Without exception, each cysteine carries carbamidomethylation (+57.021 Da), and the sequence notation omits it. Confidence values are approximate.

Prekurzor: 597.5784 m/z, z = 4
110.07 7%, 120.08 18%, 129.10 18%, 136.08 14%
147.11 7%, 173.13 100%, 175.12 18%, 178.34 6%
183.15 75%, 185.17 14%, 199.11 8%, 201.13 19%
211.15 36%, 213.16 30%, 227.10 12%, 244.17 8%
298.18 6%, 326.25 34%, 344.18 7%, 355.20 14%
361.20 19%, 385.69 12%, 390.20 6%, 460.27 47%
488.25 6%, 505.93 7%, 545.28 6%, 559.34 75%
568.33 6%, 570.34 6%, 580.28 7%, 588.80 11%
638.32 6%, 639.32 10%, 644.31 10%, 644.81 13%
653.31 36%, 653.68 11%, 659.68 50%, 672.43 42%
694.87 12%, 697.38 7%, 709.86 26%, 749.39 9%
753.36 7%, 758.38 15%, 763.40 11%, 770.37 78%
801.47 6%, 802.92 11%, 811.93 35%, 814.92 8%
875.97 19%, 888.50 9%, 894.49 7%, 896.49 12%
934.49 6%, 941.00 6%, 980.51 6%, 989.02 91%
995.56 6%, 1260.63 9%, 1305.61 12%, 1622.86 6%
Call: SLPLPEKPHKEENSEIVVWR
Est. probability: 99%
Could also be: nothing close
Share of listed intensity explained: 64%
Bond coverage: 15 of 19
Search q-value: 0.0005
Protein match: Sulfhydryl oxidase 2 (QSOX2, Q6ZRP7)
Taxon: Homo sapiens
Neutral mass: 2386.284 Da
Identified fragments:
175.12  y1
361.20  y2
460.27  y3
559.34  y4
672.43  y5
801.47  y6
888.50  y7
1260.63  y10
694.87  y11^2+
763.40  y12^2+
811.93  y13^2+
875.97  y14^2+
989.02  y16^2+
659.68  y16^3+
697.38  y17^3+
201.13  b2
298.18  b3
344.18  y2-NH3
802.92  y13-H2O^2+
980.51  y16-NH3^2+
173.13  a2
183.15  internal LP-CO
185.17  internal IV-CO
199.11  internal PE-CO
211.15  internal LP
213.16  internal IV
227.10  internal PE
355.20  internal PEK
110.07  immonium H

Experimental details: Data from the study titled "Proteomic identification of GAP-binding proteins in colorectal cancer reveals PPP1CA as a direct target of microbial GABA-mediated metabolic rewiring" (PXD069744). organism=Homo sapiens. Experimental condition: strain: RKO; material: cell lysate; health: colorectal cancer; treatment: glyceraldehyde 3-phosphate. Enzyme used for proteolysis: trypsin. Spectra from Orbitrap Fusion Lumos, fragmentation method HCD.